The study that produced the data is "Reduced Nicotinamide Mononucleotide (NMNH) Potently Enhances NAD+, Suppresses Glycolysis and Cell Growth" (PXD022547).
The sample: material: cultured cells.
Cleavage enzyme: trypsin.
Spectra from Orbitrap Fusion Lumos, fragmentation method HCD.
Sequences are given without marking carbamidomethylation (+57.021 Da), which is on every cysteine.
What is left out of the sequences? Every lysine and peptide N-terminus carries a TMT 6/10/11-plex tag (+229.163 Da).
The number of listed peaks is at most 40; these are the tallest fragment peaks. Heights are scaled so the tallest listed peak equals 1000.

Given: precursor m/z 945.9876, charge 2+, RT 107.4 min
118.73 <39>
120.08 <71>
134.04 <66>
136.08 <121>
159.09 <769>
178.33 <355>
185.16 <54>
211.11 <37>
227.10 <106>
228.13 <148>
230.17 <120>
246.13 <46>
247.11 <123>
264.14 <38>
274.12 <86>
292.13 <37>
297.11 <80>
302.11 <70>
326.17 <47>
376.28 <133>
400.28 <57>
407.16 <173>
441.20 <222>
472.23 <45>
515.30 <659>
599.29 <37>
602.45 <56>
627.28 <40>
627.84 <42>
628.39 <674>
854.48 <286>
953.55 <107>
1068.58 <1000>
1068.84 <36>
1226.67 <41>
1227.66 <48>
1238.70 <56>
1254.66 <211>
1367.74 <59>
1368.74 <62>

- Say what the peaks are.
  134.04: y1, 297.11: y2, 400.28: b2, 515.30: b3, 628.39: b4, 854.48: b6, 953.55: b7, 1068.58: b8, 1254.66: b9, 1367.74: b10, 407.16: y3-H2O, 1226.67: a9, 227.10: int(PE), 228.13: int(VQ), 264.14: int(QY-CO), 274.12: int(DW-CO), 292.13: int(QY), 302.11: int(DW), 326.17: int(DIP), 441.20: int(PEVD), 627.28: int(PEVDW), 136.08: imm. Y, 159.09: imm. W, 230.17: tag ion, 1368.74: b10 isotope

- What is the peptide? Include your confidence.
  GLDIPEVDWIVQYD (99%)